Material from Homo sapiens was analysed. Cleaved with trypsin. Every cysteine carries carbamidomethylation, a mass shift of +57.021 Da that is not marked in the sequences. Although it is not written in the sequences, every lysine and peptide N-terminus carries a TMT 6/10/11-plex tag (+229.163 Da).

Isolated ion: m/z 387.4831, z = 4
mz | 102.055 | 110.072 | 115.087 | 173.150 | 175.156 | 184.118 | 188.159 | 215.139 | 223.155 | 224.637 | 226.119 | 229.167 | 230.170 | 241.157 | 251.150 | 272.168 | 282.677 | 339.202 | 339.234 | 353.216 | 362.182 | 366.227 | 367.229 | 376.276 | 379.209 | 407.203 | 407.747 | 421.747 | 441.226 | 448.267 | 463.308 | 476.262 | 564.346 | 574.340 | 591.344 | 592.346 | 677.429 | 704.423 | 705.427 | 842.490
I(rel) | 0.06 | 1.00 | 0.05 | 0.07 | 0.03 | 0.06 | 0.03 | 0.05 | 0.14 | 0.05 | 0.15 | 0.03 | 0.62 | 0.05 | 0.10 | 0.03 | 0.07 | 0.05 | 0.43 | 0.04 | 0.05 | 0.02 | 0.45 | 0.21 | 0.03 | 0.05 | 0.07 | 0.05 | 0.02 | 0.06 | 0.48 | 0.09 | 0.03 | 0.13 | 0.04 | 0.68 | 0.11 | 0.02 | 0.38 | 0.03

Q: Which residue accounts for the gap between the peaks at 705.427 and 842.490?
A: Between the peaks lies a gap of 137.063, matching histidine (H), for which the residue mass is 137.059.

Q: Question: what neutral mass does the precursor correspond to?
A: Taking the proton mass 1.00728 off the m/z and then multiplying by 4 gives 1545.903 Da.

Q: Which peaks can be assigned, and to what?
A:
376.276 y1 +K
463.308 y2 +S
367.229 b1 +H
184.118 b1^2
592.346 b3 +PQ
705.427 b4 +L
353.216 b4^2
842.490 b5 +H
421.747 b5^2
223.155 y2-H2O^2
574.340 y3-H2O
339.234 a1
564.346 a3
677.429 a4
226.119 PQ internal
251.150 LH internal
339.202 PQL internal
379.209 QLH internal
476.262 PQLH internal
102.055 immonium E
110.072 immonium H
230.170 whole tag

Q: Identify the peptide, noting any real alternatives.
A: HPQLHIESK
Est. probability: 0.99
Other possibilities: n/a

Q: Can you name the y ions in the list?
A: y1 and y2.